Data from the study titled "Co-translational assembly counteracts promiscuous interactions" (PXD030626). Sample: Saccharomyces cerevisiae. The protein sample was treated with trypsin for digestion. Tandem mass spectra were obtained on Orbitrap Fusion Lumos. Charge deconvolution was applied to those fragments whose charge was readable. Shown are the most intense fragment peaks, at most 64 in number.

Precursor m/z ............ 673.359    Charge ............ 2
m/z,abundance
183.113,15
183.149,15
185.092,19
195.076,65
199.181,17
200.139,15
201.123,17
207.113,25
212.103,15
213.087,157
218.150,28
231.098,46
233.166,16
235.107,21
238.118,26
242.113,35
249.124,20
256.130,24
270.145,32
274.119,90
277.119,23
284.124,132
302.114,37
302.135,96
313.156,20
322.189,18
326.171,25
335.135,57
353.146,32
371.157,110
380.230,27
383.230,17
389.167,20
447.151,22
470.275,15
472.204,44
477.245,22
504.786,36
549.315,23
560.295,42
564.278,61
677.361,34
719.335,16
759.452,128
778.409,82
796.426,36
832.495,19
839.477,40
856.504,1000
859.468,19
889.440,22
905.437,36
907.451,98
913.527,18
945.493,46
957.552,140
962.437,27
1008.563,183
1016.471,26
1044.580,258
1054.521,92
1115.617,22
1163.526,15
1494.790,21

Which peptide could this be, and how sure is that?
{"(+42.01)-STASTPPINLFR": "almost certain, 99%"}

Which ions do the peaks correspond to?
322.189: y(2), 549.315: y(4), 759.452: y(6), 380.230: y(6)^2+, 856.504: y(7), 957.552: y(8), 1044.580: y(9), 1115.617: y(10), 231.098: b(2), 302.135: b(3), 389.167: b(4), 839.477: y(7)-NH3, 470.275: y(8)-H2O^2+, 213.087: b(2)-H2O, 284.124: b(3)-H2O, 371.157: b(4)-H2O, 472.204: b(5)-H2O

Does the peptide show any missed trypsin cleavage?
None.

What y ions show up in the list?
y2, y4, y6, y7, y8, y9 and y10.